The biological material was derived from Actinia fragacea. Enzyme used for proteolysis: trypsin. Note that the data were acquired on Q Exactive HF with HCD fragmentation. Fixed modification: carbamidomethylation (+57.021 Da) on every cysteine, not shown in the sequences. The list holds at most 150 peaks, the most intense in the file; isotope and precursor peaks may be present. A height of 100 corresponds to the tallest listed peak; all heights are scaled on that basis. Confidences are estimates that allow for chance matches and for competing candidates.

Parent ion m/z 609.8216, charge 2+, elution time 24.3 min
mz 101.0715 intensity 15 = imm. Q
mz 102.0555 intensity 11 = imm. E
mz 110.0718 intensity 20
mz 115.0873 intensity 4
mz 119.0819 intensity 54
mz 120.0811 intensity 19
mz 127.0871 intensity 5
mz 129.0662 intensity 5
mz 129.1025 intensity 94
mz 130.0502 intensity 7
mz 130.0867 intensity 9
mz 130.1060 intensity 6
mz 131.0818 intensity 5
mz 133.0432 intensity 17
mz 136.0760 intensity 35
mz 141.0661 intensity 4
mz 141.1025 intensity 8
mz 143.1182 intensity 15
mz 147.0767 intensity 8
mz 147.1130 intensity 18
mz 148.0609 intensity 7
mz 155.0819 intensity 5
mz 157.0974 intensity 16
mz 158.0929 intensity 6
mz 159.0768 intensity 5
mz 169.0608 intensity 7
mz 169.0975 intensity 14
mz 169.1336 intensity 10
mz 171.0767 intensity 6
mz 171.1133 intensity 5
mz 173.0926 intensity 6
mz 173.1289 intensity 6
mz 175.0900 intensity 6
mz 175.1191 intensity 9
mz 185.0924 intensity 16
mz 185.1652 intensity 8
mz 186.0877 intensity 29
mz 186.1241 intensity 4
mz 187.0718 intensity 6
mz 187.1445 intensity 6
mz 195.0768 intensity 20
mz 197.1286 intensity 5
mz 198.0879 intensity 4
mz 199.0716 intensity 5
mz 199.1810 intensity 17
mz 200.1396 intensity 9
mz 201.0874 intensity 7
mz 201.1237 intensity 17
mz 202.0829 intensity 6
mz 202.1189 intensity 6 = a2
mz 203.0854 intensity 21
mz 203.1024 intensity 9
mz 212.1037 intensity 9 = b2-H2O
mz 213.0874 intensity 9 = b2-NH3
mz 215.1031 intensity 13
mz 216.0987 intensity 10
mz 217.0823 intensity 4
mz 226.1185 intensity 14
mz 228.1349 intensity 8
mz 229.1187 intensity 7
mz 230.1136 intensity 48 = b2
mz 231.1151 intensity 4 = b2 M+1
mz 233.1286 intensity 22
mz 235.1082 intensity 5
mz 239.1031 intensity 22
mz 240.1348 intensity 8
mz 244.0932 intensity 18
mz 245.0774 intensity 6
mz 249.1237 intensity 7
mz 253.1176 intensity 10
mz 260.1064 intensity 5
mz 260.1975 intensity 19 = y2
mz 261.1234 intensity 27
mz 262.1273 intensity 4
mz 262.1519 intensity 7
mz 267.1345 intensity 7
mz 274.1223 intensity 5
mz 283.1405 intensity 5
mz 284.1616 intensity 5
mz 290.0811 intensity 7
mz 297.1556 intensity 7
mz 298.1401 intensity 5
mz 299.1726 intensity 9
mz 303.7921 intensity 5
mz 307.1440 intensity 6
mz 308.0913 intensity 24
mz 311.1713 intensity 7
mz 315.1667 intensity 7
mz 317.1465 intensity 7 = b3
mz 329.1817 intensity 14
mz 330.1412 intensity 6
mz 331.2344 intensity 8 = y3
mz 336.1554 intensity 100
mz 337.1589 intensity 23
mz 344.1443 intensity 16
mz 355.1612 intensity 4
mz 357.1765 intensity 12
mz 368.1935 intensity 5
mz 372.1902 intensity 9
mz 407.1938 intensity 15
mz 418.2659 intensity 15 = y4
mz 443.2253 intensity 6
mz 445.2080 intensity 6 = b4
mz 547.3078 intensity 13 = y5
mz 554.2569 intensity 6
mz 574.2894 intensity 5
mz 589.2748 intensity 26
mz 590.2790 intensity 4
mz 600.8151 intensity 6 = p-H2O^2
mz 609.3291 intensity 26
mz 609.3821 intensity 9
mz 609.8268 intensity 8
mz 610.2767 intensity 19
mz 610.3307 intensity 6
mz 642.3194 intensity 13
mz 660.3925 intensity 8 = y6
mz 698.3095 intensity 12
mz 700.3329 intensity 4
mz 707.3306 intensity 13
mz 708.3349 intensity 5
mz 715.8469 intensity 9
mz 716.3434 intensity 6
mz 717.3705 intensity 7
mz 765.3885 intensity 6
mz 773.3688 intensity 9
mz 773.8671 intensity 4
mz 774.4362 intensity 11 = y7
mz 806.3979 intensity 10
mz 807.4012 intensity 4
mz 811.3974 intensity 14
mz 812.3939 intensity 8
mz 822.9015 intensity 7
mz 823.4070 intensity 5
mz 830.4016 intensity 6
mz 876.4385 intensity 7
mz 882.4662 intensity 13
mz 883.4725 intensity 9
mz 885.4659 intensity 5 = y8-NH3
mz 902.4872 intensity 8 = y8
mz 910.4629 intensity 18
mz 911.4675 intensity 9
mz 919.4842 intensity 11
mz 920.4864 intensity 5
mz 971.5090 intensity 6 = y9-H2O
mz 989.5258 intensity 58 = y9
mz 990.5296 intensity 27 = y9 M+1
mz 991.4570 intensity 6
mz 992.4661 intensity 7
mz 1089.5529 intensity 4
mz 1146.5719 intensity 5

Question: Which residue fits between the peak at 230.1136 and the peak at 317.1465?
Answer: A difference of 87.0329 is observed; it matches serine (S), residue mass 87.0320.

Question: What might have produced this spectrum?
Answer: {"TQSQNLESAKL": "near certain"}

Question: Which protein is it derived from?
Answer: Myosin-10-like (LOC116307794, A0A6P8J216, Actinia tenebrosa), residues 1766 to 1776.